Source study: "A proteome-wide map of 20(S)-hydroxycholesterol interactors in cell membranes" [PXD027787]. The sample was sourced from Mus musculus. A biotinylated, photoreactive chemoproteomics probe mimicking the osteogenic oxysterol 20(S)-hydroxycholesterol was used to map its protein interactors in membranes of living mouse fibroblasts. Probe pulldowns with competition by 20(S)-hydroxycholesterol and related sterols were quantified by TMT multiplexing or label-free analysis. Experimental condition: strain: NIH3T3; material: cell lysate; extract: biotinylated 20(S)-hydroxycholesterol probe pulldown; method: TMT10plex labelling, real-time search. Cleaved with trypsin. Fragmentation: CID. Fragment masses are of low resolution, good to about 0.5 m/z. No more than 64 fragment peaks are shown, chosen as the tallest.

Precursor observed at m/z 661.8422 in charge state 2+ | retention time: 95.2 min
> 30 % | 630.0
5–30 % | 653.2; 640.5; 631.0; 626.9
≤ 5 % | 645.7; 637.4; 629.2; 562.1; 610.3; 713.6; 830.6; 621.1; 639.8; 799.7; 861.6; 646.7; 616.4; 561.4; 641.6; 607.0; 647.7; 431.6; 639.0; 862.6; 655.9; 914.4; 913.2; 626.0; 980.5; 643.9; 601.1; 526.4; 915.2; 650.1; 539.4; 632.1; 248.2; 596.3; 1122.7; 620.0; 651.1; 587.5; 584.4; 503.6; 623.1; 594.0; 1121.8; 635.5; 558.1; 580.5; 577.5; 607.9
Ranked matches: {"(+229.16)-LQLEAC(+57.02)GM(+15.99)R": 0.90}
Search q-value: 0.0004 | Taxon: Mus musculus | Residues the ladder does not order: L1-E4, A5-R9
Matched peaks: 610.3 (y5) | 713.6 (b4)